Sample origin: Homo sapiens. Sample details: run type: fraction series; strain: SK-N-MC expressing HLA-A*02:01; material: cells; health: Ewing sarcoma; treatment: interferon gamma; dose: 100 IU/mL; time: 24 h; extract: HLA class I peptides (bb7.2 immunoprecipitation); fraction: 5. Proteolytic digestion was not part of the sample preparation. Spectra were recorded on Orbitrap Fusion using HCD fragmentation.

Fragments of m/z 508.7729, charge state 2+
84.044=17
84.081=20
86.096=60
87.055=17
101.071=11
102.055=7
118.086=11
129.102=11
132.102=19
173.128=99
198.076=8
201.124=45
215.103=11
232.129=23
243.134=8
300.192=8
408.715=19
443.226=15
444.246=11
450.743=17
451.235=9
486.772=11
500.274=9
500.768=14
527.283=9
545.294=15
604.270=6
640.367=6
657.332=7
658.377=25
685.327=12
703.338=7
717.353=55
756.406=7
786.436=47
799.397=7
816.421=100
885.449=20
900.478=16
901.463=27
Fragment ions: 816.421 (y7+) | 173.128 (a2+) | 86.096 (Imm-L/I) | 717.353 (y6+) | 201.124 (b2+) | 885.449 (b8+) | 408.715 (y7++) | 132.102 (y1+) | 84.044 (Imm-E-H2O) | 87.055 (Imm-N) | 443.226 (b8++) | 243.134 (y2-H2O+) | 300.192 (b3+) | 756.406 (b7+) | 799.397 (y7-NH3+) | 102.055 (Imm-E)
Putative peptide: SLVGRENEL - very high
Mods: none
Elemental formula: C42H73N13O16
Theoretical neutral mass: 1015.5298 Da
Intensity explained: 59%
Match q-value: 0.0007
Protein match: Geminin (GMNN, O75496)
Organism: Homo sapiens
Precursor neutral mass: 1015.531 Da
Residues whose order the peaks leave open: S1-L2, G4-N7
Looks chimeric with: KSLDTLQNV, charge 2, m/z 509.28; its peaks: 118.086 (y1+) | 232.129 (y2+) | 444.246 (b4+) | 545.294 (b5+) | 658.377 (b6+) | 786.436 (b7+) | 900.478 (b8+)